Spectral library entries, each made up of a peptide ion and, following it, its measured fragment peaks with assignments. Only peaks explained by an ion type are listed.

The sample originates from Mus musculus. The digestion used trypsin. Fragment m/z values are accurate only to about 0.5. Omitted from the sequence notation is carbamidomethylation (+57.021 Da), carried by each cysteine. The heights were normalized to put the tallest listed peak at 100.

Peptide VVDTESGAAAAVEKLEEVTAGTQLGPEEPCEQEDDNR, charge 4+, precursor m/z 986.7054
1. 171.2 [34%] = a2
2. 175.1 [10%] = y1
3. 199.1 [30%] = b2
4. 289.2 [36%] = y2
5. 314.2 [18%] = b3
6. 404.3 [18%] = y3
7. 519.3 [11%] = y4
8. 581.9 [31%] = y9^2+
9. 648.4 [12%] = y5
10. 741.4 [8%] = b8-H2O
11. 759.4 [25%] = b8
12. 760.3 [15%] = b8 iso1
13. 776.3 [18%] = y6
14. 777.4 [10%] = y6 iso1
15. 802.4 [12%] = a9
16. 812.4 [9%] = b9-H2O
17. 887.4 [9%] = y7-H2O
18. 905.5 [21%] = y7
19. 972.6 [11%] = b11
20. 1065.5 [11%] = y8
21. 1162.5 [100%] = y9
22. 1163.4 [68%] = y9 iso1
23. 1273.5 [9%] = y10-H2O
24. 1291.5 [22%] = y10
25. 1420.6 [9%] = y11
26. 1517.6 [18%] = y12
27. 1518.6 [17%] = y12 iso1
28. 1574.6 [26%] = y13
29. 1575.6 [16%] = y13 iso1
Confidence: 99%

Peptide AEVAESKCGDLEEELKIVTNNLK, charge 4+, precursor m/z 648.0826
1. 173.1 [88%] = a2
2. 201.2 [100%] = b2
3. 260.2 [6%] = y2
4. 300.2 [21%] = b3
5. 374.3 [7%] = y3
6. 465.5 [9%] = y8^2+
7. 488.4 [8%] = y4
8. 522.1 [10%] = y9^2+
9. 589.5 [24%] = y5
10. 590.5 [7%] = y5 iso1
11. 651.3 [10%] = y11^2+
12. 668.7 [14%] = y17^3+
13. 688.5 [37%] = y6
14. 689.4 [13%] = y6 iso1
15. 697.8 [31%] = y18^3+
16. 715.4 [5%] = b7
17. 740.6 [15%] = y19^3+
18. 764.2 [38%] = y20^3+
19. 772.2 [13%] = y13^2+
20. 783.5 [6%] = y7-H2O
21. 797.4 [37%] = y21^3+
22. 801.6 [47%] = y7
23. 802.5 [24%] = y7 iso1
24. 829.5 [7%] = y14^2+
25. 847.4 [5%] = a8
26. 858.2 [25%] = y15^2+
27. 929.7 [29%] = y8
28. 930.6 [14%] = y8 iso1
29. 938.2 [41%] = y16^2+
30. 1002.3 [12%] = y17^2+
31. 1042.6 [10%] = y9 or b19-H2O^2+
32. 1045.9 [16%] = y18^2+
33. 1171.8 [7%] = y10
Confidence: 99%

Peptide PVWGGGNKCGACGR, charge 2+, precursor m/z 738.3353
1. 159.0 [46%] = W immonium
2. 169.1 [58%] = a2
3. 197.1 [35%] = b2
4. 383.2 [11%] = b3
5. 392.2 [40%] = y3
6. 440.2 [10%] = b4
7. 463.2 [11%] = y4
8. 479.2 [18%] = b5-H2O
9. 518.9 [22%] = y10^2+
10. 520.3 [27%] = y5
11. 547.3 [49%] = y11^2+
12. 640.5 [94%] = y12^2+
13. 680.2 [32%] = y6
14. 690.0 [19%] = y13^2+
15. 808.3 [14%] = y7
16. 979.4 [13%] = y9
17. 1036.5 [37%] = y10
18. 1037.5 [17%] = y10 iso1
19. 1076.5 [17%] = y11-NH3
20. 1093.5 [100%] = y11
21. 1094.5 [37%] = y11 iso1
22. 1279.6 [69%] = y12
23. 1280.6 [42%] = y12 iso1
Confidence: 99%

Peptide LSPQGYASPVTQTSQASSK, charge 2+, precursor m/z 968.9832
1. 234.2 [16%] = y2
2. 298.2 [10%] = b3
3. 321.2 [23%] = y3
4. 392.3 [16%] = y4
5. 520.4 [19%] = y5
6. 607.4 [38%] = y6
7. 708.4 [46%] = y7
8. 709.5 [17%] = y7 iso1
9. 836.4 [15%] = y8
10. 937.6 [33%] = y9
11. 938.6 [21%] = y9 iso1
12. 1116.6 [11%] = y11-NH3
13. 1133.7 [100%] = y11
14. 1134.6 [41%] = y11 iso1
15. 1220.7 [59%] = y12
16. 1221.7 [25%] = y12 iso1
17. 1291.7 [41%] = y13
18. 1292.7 [29%] = y13 iso1
19. 1454.7 [10%] = y14
20. 1511.8 [35%] = y15
21. 1512.8 [18%] = y15 iso1
Confidence: 99%

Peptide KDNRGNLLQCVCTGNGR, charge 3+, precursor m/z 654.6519
1. 175.2 [30%] = y1
2. 456.4 [30%] = b8^2+
3. 504.4 [53%] = y5
4. 520.6 [32%] = b9^2+
5. 543.3 [28%] = a5
6. 600.6 [32%] = b10^2+
7. 664.4 [100%] = y6
8. 665.4 [31%] = y6 iso1
9. 763.4 [42%] = y7
10. 764.5 [26%] = y7 iso1
11. 798.4 [29%] = b7
12. 911.6 [25%] = b8
13. 917.6 [35%] = y16^2+
14. 923.4 [70%] = y8
15. 924.4 [37%] = y8 iso1
16. 1034.4 [29%] = y9-NH3
17. 1051.5 [55%] = y9
Confidence: 99%